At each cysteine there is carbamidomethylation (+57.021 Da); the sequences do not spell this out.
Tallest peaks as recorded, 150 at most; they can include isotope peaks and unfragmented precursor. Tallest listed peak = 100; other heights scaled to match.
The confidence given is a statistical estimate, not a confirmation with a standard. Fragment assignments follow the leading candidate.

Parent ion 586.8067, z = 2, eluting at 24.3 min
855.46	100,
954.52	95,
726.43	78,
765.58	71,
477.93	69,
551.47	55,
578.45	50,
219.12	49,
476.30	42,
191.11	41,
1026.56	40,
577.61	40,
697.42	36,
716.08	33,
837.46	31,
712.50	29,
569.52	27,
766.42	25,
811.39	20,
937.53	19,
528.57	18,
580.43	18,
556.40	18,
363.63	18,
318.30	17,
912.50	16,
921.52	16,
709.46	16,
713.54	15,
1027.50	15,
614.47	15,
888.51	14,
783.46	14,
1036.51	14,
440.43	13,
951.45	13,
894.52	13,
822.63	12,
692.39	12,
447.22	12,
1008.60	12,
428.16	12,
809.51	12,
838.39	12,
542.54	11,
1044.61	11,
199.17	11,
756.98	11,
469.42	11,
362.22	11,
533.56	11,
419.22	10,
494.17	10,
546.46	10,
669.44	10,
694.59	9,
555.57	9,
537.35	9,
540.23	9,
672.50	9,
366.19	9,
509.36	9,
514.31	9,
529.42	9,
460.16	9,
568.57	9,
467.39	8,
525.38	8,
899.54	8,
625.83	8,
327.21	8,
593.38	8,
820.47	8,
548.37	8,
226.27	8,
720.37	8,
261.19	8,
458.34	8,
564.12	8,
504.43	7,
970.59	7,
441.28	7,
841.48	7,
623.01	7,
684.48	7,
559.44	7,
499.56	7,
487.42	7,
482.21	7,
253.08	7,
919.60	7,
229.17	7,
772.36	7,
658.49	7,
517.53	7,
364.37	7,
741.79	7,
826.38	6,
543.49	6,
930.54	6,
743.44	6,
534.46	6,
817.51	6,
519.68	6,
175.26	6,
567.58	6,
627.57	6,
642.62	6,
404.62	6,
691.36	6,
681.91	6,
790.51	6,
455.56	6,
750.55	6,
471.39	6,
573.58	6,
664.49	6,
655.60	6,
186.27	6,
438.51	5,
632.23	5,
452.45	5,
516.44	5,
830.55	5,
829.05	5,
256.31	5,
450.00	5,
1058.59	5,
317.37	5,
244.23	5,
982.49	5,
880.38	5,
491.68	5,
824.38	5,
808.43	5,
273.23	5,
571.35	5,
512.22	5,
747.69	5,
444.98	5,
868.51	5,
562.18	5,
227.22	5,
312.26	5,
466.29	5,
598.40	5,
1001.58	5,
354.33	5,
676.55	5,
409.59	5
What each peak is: 191.11 a2, 219.12 b2, 261.19 y2, 318.30 b3, 362.22 y3, 419.22 a4, 447.22 b4, 476.30 y4, 477.93 y8^2, 551.47 y9^2, 571.35 y5-H2O, 577.61 p-H2O^2, 669.44 a6, 697.42 b6, 726.43 y6, 783.46 a7, 811.39 b7, 855.46 y7, 894.52 b8-H2O, 912.50 b8, 937.53 y8-NH3, 954.52 y8, 1008.60 b9-H2O, 1026.56 b9, 1027.50 b9 isotope
Hits:
  AFVEHLNTNK (almost certain)
Theoretical neutral mass: 1171.5986 Da
Share of listed intensity explained: 41%
Backbone bonds with an ion: 8 of 9
Order not fixed by the main ion series: H5-L6

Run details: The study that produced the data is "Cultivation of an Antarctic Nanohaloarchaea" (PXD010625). Experimental condition: run type: fraction series; organism: Candidatus Nanohaloarchaeum antarcticus with Halorubrum lacusprofundi (enrichment co-culture); material: cells (whole cell protein extract); extract: SDS-PAGE gel slice, in-gel trypsin digest; fraction: gel slice 95-175 kDa. Digested with trypsin. Recorded on Orbitrap Fusion Lumos. Fragments were measured at unit resolution, so match them within 0.5 m/z.